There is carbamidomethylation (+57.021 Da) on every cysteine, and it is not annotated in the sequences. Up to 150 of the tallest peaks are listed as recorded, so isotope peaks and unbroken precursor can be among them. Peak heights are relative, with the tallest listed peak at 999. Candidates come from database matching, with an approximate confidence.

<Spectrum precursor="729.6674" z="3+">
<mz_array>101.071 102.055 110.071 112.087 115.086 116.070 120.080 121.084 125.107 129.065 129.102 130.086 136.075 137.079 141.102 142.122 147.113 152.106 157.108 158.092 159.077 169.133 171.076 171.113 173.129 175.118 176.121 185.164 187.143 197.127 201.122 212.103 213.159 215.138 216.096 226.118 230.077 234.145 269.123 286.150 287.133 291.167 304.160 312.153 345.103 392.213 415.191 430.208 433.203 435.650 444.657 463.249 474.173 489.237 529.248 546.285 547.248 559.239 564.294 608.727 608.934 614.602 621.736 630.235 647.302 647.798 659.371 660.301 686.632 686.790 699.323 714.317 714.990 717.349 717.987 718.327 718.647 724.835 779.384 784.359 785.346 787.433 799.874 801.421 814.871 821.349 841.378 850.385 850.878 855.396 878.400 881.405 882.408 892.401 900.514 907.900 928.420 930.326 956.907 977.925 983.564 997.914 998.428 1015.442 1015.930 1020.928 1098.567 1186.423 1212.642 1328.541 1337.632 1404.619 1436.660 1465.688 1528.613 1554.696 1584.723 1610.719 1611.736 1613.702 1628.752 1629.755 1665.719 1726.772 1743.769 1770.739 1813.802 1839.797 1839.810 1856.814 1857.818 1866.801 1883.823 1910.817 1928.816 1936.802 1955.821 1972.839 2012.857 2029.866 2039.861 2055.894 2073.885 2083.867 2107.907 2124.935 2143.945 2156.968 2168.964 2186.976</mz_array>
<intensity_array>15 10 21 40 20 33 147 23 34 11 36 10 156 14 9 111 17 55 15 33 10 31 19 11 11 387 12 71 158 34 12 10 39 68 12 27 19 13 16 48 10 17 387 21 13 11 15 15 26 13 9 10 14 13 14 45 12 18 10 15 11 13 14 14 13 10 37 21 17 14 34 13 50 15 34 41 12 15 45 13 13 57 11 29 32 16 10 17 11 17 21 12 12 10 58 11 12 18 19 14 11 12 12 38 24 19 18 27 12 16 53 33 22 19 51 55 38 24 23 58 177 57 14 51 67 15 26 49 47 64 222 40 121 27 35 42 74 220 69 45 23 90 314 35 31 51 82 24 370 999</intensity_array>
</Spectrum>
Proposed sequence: no confident match
Neutral mass: 2185.980 Da

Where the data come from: Enzyme: trypsin. Instrument for these spectra: Q Exactive. Multiply charged fragments may be listed at their singly charged m/z, since the data were charge-deconvoluted.